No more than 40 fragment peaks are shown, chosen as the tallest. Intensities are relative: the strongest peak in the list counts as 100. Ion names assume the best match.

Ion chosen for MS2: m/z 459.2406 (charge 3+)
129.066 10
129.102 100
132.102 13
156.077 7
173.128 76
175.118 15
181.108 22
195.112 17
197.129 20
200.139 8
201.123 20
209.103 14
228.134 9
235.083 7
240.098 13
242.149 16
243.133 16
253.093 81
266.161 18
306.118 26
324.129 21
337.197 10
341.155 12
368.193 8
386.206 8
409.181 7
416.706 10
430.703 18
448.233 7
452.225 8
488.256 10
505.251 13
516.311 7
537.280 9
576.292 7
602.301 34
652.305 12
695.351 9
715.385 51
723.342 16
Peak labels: 132.10 (y1), 516.31 (y4), 253.09 (b2), 324.13 (b3), 452.23 (b4), 652.31 (b6), 723.34 (b7), 430.70 (b8^2), 242.15 (y2-H2O), 243.13 (y2-NH3), 235.08 (b2-H2O), 306.12 (b3-H2O), 505.25 (b5-H2O), 695.35 (a7), 337.20 (int(AHK)), 386.21 (int(DAKA)), 409.18 (int(AEAH))
Sequence: HDAKAEAHKQQI - very strong
Modified residues: none
Elemental formula: C58H94N20O19
Theoretical neutral mass: 1374.7004 Da
Mass error: -0.3 ppm
Backbone bonds with an ion: 7 of 11

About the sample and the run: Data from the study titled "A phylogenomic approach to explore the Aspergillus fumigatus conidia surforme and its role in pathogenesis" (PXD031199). Sample conditions: material: conidial surface peptides (trypsin shaving); medium: potato dextrose agar. Protein digestion was performed with trypsin. Instrument = Q Exactive HF.